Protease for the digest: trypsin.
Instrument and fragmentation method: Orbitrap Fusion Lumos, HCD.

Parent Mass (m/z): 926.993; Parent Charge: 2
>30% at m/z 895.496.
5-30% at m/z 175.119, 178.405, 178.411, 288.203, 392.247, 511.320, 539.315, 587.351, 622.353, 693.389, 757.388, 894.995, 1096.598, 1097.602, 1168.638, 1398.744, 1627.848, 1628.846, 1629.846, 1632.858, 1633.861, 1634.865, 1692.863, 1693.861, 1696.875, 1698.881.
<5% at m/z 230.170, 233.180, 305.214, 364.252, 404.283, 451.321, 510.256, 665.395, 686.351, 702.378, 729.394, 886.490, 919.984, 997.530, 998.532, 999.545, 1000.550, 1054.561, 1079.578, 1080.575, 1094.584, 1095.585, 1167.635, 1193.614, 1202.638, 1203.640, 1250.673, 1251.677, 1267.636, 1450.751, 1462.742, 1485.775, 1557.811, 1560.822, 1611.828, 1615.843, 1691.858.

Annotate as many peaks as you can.
175.12 = y1+ +R; 288.20 = y2+ +L; 587.35 = y5+ +LGE; 702.38 = y6+ +D; 999.55 = y9+ +PVT; 1096.60 = y10+ +P; 1167.64 = y11+ +A; 392.25 = b1+ +(+304.21)-S; 539.32 = b2+ +F; 686.35 = b3+ +M(+15.99); 757.39 = b4+ +A; 1079.58 = y10-NH3+; 1250.67 = y12-CH4SO+; 622.35 = b3-CH4SO+; 693.39 = b4-CH4SO+; 1202.64 = b9-CH4SO+; 364.25 = a1+; 511.32 = a2+; 729.39 = a4+; 895.00 = p-CH4SO++; 510.26 = int(PPVTD); 305.21 = tag ion; 1000.55 = y9+ iso1; 1080.58 = y10-NH3+ iso1; 1203.64 = b9-CH4SO+ iso1

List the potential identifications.
(+304.21)-SFM(+15.99)APPVTDLGELR [very high]

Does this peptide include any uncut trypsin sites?
No missed cleavages.

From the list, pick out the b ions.
b1, b2, b3 and b4.

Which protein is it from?
Oxygen-dependent coproporphyrinogen-III oxidase, mitochondrial (CPOX, P36551), residues 129 to 142.